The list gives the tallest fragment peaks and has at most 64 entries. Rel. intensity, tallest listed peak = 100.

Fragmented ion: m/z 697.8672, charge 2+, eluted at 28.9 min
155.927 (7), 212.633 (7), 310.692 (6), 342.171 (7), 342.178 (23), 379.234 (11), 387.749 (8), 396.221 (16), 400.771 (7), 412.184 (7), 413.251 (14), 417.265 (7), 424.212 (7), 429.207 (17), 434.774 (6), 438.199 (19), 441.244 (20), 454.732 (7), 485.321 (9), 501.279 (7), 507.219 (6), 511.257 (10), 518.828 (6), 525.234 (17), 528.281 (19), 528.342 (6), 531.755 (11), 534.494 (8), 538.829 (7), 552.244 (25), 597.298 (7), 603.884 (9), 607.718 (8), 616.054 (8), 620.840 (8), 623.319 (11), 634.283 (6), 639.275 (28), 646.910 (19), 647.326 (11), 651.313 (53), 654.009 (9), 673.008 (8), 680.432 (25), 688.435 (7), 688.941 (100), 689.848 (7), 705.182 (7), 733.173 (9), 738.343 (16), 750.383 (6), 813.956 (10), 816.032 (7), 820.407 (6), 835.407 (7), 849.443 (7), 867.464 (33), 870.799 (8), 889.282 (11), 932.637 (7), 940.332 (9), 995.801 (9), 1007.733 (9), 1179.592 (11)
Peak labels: 867.464 y8 | 342.178 b4 | 441.244 b5 +V | 528.281 b6 +S | 849.443 y8-H2O | 424.212 b5-NH3 | 511.257 b6-NH3 | 413.251 a5
Peptide call: GGVQVSPPNENVVV (prob. 0.60); another sequence or form (prob. 0.40)

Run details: The biological material was derived from Mus musculus. Sample conditions: material: pancreas; extract: endogenous peptide extract. The experiment did not involve protease digestion of the sample. The experiment used timsTOF HT as its mass spectrometer.